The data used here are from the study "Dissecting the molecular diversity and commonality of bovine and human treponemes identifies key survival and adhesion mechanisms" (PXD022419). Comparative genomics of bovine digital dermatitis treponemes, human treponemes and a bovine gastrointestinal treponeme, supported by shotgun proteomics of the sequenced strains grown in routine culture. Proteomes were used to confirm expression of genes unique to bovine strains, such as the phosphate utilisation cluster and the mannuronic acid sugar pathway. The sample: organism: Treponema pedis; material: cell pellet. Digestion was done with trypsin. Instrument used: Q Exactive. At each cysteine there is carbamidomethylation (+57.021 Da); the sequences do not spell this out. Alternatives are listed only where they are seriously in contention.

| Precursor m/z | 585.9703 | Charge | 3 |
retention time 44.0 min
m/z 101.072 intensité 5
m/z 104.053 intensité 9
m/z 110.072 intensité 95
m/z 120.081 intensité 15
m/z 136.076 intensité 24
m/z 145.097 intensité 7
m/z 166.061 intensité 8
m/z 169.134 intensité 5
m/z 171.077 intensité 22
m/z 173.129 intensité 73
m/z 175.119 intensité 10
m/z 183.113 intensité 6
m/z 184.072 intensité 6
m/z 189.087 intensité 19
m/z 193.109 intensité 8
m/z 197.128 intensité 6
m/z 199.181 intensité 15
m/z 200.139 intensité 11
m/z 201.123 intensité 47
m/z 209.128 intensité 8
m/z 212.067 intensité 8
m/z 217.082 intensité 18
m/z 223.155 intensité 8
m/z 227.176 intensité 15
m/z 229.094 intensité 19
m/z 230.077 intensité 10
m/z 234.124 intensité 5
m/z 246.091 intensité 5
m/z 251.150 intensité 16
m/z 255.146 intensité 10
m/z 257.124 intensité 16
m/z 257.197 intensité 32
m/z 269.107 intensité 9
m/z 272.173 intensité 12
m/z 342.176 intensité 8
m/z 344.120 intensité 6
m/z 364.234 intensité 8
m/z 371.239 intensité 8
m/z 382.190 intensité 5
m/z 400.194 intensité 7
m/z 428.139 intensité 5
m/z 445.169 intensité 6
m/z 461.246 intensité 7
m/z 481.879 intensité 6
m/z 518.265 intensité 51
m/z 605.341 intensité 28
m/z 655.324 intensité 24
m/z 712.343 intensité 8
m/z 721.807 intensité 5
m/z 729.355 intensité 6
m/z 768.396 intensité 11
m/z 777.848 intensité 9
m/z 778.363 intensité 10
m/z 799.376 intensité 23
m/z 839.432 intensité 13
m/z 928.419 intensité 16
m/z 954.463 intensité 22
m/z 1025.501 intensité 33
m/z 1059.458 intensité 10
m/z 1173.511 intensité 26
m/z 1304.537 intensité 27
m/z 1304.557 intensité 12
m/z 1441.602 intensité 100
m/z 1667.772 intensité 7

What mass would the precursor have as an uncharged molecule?
Using (m/z − 1.00728) × 3, the mass is 1754.889 Da.

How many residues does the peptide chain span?
16 residues in total.

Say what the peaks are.
173.129 [a2]; 201.123 [b2]; 1025.501 [y9]; 605.341 [y5]; 136.076 [Y immonium]; 954.463 [y8]; 120.081 [F immonium]; 839.432 [y7]; 272.173 [y2]; 768.396 [y6]; 175.119 [y1]; 255.146 [y2-NH3]; 371.239 [y3]; 183.113 [b2-H2O]

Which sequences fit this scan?
SLVTSDKADAYSFVPR (confidence 0.99)
Likely also present: TDNNILILHMNMESGHGGATGR (4+), giving 217.082 [b2]; 445.169 [b4]; 461.246 [y5]; 518.265 [y6]; 655.324 [y7]; 712.343 [y8]; 799.376 [y9]; 928.419 [y10]; 1059.458 [y11]; 1304.537 [y13]; 1441.602 [y14]; 1667.772 [y16]